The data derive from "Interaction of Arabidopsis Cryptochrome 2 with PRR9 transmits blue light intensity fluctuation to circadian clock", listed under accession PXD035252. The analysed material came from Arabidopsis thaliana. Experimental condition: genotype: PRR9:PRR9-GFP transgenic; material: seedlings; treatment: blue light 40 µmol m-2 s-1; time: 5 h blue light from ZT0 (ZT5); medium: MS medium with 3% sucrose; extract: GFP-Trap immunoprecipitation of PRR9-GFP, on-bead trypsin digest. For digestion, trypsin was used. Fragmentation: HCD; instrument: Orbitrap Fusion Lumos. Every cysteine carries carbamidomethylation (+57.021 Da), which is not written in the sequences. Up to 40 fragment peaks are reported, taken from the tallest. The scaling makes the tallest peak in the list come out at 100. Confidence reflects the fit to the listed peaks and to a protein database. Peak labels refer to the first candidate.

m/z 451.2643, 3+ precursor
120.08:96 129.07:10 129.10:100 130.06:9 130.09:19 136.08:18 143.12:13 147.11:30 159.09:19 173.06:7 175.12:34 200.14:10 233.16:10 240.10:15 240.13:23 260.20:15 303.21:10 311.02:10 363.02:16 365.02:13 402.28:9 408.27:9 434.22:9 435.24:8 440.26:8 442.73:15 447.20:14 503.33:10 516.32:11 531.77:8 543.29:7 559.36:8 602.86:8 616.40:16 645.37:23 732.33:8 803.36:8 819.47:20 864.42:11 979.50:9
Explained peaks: 120.08 Imm-F, 129.10 y1-H2O, 130.09 y1-NH3, 136.08 Imm-Y, 147.11 y1, 159.09 Imm-W, 260.20 y2, 447.20 int(PYW), 559.36 y4, 602.86 y9++, 819.47 y6, 979.50 b7
Peptide: FKEKPYWIIK (confidence 0.99)
PTMs: none | Chemical formula: C69H102N14O14 | Error: +0.8 ppm | Share of listed intensity explained: 51% | Backbone bonds with an ion: 6 of 9 | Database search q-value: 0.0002 | Order not fixed by the main ion series: K2-K4, P5-Y6